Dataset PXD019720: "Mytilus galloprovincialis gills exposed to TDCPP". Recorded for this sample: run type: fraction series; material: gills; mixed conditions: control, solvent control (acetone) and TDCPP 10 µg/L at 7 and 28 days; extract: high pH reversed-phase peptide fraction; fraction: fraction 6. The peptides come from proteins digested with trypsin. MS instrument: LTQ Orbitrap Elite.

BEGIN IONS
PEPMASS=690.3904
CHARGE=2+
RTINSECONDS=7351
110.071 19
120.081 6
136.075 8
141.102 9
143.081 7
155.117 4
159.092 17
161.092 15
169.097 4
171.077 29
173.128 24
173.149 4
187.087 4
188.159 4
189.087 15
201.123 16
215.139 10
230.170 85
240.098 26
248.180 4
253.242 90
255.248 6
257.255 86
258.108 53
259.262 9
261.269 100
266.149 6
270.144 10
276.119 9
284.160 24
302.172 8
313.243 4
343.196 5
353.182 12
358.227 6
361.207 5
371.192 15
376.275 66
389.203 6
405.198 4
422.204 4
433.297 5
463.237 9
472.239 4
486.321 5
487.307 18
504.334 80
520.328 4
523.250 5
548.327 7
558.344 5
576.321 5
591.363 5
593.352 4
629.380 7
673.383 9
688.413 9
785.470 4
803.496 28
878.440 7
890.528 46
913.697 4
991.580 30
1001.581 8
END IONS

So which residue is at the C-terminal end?
That is lysine (K).

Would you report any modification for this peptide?
Yes, this peptide has a TMT 6/10/11-plex tag on K10.

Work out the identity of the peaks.
y1 at 376.275 | y2 at 504.334 | y4 at 803.496 | y5 at 890.528 | y6 at 991.580 | b2 at 189.087 | b3 at 276.119 | b4 at 389.203 | y2-H2O at 486.321 | y2-NH3 at 487.307 | y3-NH3 at 673.383 | b2-H2O at 171.077 | b3-H2O at 258.108 | b4-H2O at 371.192 | b5-H2O at 472.239 | a2 at 161.092 | a4 at 361.207 | internal SLT-H2O at 284.160 | internal SLT at 302.172 | Imm-W at 159.092 | cleaved tag at 230.170

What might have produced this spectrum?
TSSLTSIWQK(+229.16)
P(correct): 99%
Lower-ranked matches: n/a

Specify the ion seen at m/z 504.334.
m/z 504.334 is identified as y2, representing the last 2 residues (QK), charge 1+.

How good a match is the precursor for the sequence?
Calc. m/z 690.3902, error +0.2 ppm.

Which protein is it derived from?
Uncharacterized protein (MGAL_10B032120, A0A8B6CYA5), residues 792 to 801.

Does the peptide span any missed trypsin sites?
None.